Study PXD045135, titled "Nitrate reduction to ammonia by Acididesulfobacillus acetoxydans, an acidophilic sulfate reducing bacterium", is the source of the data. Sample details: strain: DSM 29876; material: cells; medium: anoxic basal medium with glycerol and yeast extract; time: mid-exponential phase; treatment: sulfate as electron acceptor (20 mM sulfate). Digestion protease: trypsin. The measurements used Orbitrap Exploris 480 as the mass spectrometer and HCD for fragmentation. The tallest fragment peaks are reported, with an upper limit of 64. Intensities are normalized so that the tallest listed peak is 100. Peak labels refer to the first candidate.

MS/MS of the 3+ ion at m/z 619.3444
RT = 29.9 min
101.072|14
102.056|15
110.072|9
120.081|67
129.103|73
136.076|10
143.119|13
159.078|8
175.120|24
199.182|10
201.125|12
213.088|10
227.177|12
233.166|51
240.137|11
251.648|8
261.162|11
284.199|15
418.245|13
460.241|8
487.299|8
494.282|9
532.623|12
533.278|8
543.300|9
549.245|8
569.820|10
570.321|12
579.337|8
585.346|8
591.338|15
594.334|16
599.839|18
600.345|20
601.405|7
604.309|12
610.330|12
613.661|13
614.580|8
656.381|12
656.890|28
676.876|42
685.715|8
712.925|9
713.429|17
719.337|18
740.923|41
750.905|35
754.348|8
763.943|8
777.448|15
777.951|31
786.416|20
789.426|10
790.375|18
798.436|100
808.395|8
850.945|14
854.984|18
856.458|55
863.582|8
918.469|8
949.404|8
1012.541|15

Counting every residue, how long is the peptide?
15 residues in total.

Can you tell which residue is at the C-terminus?
Arginine, R.

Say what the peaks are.
798.44 y13^2; 120.08 immonium F; 233.17 a2; 676.88 y11^2; 740.92 y12^2; 175.12 y1; 854.98 y14^2; 591.34 y4; 613.66 precursor-NH3^3; 570.32 y14^3; 532.62 y13^3; 261.16 b2; 789.43 y13-H2O^2; 136.08 immonium Y; 569.82 y9^2; 494.28 y3; 533.28 b9^2

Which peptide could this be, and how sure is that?
1) FIDKDVLSFSIPYRR, confident, 99%